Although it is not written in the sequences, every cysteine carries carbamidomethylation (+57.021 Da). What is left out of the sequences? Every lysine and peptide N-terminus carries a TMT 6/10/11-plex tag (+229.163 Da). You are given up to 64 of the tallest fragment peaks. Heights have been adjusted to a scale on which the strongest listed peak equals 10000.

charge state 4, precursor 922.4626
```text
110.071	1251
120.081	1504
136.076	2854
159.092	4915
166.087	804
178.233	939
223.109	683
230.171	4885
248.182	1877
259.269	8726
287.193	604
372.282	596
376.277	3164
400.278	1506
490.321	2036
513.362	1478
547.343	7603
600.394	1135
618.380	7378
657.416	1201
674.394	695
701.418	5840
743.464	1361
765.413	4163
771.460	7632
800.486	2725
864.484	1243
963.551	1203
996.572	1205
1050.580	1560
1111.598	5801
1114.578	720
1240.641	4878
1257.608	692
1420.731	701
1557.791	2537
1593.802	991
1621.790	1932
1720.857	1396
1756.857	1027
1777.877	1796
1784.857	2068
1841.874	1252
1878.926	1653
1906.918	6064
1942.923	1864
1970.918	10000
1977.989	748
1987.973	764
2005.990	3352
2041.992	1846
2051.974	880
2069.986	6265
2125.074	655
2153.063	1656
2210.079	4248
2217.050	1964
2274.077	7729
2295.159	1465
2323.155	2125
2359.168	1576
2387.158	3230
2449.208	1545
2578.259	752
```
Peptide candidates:
- GILSGNPQDEPM(+15.99)HYGEVFGLWSYVM(+15.99)AGNK (prob. 0.90)
Modifications: oxidation on M12 and oxidation on M25 | Molecular formula: C160[13C]8H250N38[15N]2O49S2 | Theoretical neutral mass: 3685.7951 Da | Precursor mass error: +7.1 ppm | Intensity explained: 87% | Bond coverage: 24 of 28 | From protein: Uncharacterized protein YvdQ (yvdQ, O06998) | Species: Bacillus subtilis | Precursor neutral mass: 3685.821 Da | Residues whose order the peaks leave open: P7-Q8, P11-H13, S22-Y23
Fragment matches:
| m/z | ion |
|---|---|
| 1970.918 | b16 |
| 2274.077 | b19 |
| 771.460 | b6 |
| 547.343 | y3 |
| 618.380 | y4 |
| 2069.986 | b17 |
| 1906.918 | b16-64 |
| 701.418 | y5-64 |
| 1111.598 | b9 |
| 159.092 | Imm-W |
| 230.171 | intact tag |
| 1240.641 | b10 |
| 2210.079 | b19-64 |
| 765.413 | y5 |
| 2005.990 | b17-64 |
| 2387.158 | b20 |
| 376.277 | y1 |
| 136.076 | Imm-Y |
| 800.486 | y6-64 |
| 1557.791 | b13-64 |
| 2323.155 | b20-64 |
| 1784.857 | b14 |
| 490.321 | y2 |
| 2217.050 | b18 |
| 1621.790 | b13 |
| 1942.923 | a16 |
| 2041.992 | a17 |
| 1777.877 | b15-64 |
| 2153.063 | b18-64 |
| 2359.168 | a20 |
| 1050.580 | y8-64 |
| 400.278 | b2 |
| 120.081 | Imm-F |
| 513.362 | b3 |
| 1720.857 | b14-64 |
| 743.464 | a6 |
| 1841.874 | b15 |
| 110.071 | Imm-H |
| 864.484 | y6 |
| 996.572 | b8 |
| 963.551 | y7-64 |
| 657.416 | b5 |
| 600.394 | b4 |
| 1756.857 | a14 |
| 1593.802 | a13 |
| 2051.974 | b17-18 |
| 1114.578 | y8 |
| 1420.731 | b12-64 |
| 287.193 | b1 |
| 372.282 | a2 |

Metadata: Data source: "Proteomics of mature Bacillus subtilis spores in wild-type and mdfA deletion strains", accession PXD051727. The sample was obtained from Bacillus subtilis PY79. Experimental condition: strain: PY79; material: mature spores; extract: high pH reversed-phase peptide fraction; fraction: 7. For digestion, trypsin was used. The instrument used was Orbitrap Fusion.